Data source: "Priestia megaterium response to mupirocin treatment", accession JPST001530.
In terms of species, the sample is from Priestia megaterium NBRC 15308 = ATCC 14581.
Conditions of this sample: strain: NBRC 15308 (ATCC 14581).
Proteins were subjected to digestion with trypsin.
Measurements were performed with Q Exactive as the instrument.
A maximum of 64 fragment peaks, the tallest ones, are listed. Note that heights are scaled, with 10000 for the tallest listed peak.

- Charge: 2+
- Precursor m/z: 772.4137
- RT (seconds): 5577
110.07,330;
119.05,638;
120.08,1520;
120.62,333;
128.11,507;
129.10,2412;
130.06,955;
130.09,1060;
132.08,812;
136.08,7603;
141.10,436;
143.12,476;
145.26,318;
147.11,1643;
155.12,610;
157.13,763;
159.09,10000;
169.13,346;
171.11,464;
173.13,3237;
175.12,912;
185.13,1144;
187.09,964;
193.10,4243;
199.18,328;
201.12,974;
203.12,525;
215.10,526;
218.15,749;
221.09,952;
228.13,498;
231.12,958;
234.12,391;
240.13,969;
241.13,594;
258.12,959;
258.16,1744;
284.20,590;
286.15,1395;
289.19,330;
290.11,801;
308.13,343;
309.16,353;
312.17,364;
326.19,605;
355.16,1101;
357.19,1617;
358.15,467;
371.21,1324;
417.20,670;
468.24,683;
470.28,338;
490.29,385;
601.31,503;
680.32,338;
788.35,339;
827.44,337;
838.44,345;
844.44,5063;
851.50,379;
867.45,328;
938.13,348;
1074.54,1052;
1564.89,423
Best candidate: IAWVMVPAGELTEK [99%]
Calculated mass: 1542.8116 Da
Precursor mass error: +0.8 ppm
Matched intensity: 41%
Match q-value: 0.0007
Measured neutral mass: 1542.813 Da
Residues the ladder does not order: I1-A2, P7-E10, L11-E13
Fragment matches: {"147.11": "y1", "490.29": "y4", "844.44": "y8", "1074.54": "y10", "185.13": "b2", "371.21": "b3", "470.28": "b4", "601.31": "b5", "129.10": "y1-H2O", "130.09": "y1-NH3", "157.13": "a2", "355.16": "int PAGE", "357.19": "int AWV", "417.20": "int WVM", "468.24": "int PAGEL", "159.09": "imm. W"}